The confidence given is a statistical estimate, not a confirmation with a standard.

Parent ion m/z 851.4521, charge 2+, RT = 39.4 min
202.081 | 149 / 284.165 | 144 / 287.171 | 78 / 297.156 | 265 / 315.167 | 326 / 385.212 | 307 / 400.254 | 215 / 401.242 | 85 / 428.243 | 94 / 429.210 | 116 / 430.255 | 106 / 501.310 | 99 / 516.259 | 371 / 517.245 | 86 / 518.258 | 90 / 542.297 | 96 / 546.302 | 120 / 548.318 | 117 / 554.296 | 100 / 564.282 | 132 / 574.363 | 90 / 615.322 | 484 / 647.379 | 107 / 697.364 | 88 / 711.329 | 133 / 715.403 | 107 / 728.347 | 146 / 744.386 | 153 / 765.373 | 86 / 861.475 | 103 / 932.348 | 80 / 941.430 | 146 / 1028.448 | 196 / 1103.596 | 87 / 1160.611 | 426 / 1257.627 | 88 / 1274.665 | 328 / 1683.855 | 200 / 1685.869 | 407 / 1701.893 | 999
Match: ISNINGELFVVMTHK
Conf.: 0.99
Modifications: none
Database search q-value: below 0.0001
Source protein: Chemoreceptor McpA (mcpA, Q00986)
Residues: 65-79
Organism: Caulobacter vibrioides
Order not fixed by the main ion series: I1-N3, F9-V10, M12-K15
Ions assigned:
y_4	516.259
y_5	615.322
y_7	861.475
y_9	1103.596
y_10	1160.611
y_11	1274.665
b_3	315.167
b_4	428.243
b_5	542.297
b_7	728.347
y_6-NH3	697.364
y_11-NH3	1257.627
b_3-H2O	297.156
b_7-NH3	711.329
a_3	287.171
a_4	400.254
prec	1701.893
internal SN	202.081
internal SNIN	429.210

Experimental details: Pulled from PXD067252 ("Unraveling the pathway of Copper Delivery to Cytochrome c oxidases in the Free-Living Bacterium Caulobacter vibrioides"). This one is from Caulobacter vibrioides NA1000. Recorded for this sample: strain: NA1000; material: whole cells. Digestion protease: trypsin. Measured on timsTOF Pro.